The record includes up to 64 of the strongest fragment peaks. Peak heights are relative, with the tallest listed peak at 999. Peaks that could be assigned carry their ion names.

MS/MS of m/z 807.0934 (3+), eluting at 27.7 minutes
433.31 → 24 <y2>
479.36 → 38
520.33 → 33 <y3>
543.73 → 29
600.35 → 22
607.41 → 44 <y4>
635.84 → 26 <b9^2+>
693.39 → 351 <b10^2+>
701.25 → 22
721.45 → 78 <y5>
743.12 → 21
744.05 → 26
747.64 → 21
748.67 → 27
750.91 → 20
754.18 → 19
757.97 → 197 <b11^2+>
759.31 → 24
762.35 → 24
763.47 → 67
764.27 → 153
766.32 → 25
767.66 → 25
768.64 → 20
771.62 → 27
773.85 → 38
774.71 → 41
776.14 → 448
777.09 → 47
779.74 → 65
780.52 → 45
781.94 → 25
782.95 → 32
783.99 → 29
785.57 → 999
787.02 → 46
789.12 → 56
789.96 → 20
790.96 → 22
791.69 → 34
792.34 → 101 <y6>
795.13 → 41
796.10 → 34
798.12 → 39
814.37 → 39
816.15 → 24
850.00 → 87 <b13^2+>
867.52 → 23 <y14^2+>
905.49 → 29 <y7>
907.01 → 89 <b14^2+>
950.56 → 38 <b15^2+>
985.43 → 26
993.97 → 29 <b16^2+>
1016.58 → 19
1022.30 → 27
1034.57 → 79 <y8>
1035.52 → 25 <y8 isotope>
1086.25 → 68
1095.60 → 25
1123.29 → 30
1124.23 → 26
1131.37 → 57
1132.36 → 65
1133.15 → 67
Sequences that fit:
- (+229.16)-AQQERDELADEIANSSGK(+229.16) (very strong, 99%)
Matched intensity: 29%
Backbone bonds with an ion: 9 of 17
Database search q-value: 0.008
From protein: Myosin-9 (MYH9, P35579)
Protein positions: 1699-1716
Protein's organism: Homo sapiens
Measured neutral mass: 2418.258 Da
Specificity: one end was not made by the enzyme

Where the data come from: The sample derives from Homo sapiens. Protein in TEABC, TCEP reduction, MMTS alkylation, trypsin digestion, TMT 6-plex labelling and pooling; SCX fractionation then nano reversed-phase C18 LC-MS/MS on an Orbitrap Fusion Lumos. Digestion protease: trypsin. The spectra come from Orbitrap Fusion Lumos, and fragmentation was by CID. MS2 resolution: low (0.5 m/z tolerance).